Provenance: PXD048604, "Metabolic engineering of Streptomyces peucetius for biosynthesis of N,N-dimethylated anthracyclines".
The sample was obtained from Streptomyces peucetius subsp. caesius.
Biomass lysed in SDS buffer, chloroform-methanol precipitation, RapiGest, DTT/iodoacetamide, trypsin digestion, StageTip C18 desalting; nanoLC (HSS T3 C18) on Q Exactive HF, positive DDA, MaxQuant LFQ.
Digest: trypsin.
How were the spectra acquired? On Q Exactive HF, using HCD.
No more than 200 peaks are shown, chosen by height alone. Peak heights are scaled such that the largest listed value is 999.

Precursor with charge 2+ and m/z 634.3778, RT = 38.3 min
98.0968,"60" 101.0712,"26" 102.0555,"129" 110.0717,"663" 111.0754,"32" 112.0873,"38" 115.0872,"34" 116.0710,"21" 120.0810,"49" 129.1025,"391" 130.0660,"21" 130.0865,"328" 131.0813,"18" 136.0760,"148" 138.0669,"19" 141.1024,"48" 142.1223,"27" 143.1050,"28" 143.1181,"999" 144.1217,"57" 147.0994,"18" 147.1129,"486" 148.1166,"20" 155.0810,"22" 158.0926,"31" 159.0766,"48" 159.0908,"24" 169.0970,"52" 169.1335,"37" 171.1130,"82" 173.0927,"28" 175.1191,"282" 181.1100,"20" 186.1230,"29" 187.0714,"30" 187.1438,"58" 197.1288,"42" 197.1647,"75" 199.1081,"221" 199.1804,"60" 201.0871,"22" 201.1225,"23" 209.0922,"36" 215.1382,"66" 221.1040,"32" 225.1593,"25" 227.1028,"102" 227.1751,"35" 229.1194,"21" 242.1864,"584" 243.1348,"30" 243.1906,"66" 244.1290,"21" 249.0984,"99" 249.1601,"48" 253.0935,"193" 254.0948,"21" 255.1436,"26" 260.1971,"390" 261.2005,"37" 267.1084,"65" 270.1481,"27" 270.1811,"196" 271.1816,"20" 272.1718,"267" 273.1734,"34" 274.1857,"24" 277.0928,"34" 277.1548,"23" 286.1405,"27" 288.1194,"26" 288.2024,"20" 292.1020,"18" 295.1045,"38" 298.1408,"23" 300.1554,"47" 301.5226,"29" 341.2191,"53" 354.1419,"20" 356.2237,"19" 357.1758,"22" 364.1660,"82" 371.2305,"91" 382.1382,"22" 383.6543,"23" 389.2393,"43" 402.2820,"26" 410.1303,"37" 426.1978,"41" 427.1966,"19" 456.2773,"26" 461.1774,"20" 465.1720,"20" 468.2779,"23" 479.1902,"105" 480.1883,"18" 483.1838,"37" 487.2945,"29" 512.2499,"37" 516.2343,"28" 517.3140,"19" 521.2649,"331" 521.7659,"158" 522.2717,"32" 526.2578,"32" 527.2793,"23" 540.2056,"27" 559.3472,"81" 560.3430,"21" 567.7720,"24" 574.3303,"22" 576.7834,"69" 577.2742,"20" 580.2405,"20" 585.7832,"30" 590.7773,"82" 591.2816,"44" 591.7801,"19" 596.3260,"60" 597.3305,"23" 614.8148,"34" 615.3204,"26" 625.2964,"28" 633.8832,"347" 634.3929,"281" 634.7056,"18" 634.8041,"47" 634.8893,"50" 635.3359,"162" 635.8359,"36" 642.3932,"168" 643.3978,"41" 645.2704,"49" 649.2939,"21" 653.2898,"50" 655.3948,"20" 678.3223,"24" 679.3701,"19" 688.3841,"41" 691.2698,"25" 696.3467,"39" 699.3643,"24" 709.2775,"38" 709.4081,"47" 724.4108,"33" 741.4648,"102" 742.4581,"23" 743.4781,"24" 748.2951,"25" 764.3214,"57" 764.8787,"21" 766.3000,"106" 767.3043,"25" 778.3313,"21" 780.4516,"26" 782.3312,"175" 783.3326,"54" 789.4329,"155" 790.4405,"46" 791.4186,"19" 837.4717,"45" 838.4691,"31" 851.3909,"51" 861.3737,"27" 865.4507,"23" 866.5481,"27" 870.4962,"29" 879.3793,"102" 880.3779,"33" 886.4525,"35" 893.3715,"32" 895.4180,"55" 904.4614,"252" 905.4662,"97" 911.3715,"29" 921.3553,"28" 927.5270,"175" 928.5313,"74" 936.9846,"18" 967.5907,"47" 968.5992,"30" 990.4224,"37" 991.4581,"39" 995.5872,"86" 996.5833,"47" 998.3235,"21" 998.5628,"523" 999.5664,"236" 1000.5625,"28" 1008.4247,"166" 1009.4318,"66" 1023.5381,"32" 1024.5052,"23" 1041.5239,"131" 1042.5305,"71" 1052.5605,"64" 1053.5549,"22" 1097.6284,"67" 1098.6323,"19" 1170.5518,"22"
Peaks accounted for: 175.1191 [y_1 +R], 274.1857 [y_2 +V], 642.3932 [y_6], 741.4648 [y_7 +V], 371.2305 [y_7(2+)], 870.4962 [y_8 +E], 927.5270 [y_9 +G], 998.5628 [y_10 +A], 1097.6284 [y_11 +V], 171.1130 [b_1 +[+57.0215]-I], 270.1811 [b_2 +V], 341.2191 [b_3 +A], 527.2793 [b_5 +GE], 158.0926 [y_1-NH3], 143.1181 [a_1], 242.1864 [a_2], 286.1405 [internal GEV], 357.1758 [internal VAGE], 468.2779 [internal PATVV], 102.0555 [immonium E], 112.0873 [immonium R-NH3], 144.1217 [a_1 M+1], 243.1906 [a_2 M+1], 271.1816 [b_2 M+1], 643.3978 [y_6 M+1], 928.5313 [y_9 M+1], 999.5664 [y_10 M+1], 1000.5625 [y_10 M+2], 1098.6323 [y_11 M+1]
Candidate peptides:
* [+57.0215]-IVAGEVPATVVR | 85%
Modifications: carbamidomethylation on the N-terminus; Formula: C56H98N16O17; Protein match: Histidine triad nucleotide-binding protein (OGH68_11545, A0ABY6I5E8); Stretches of unproven order: P7-V10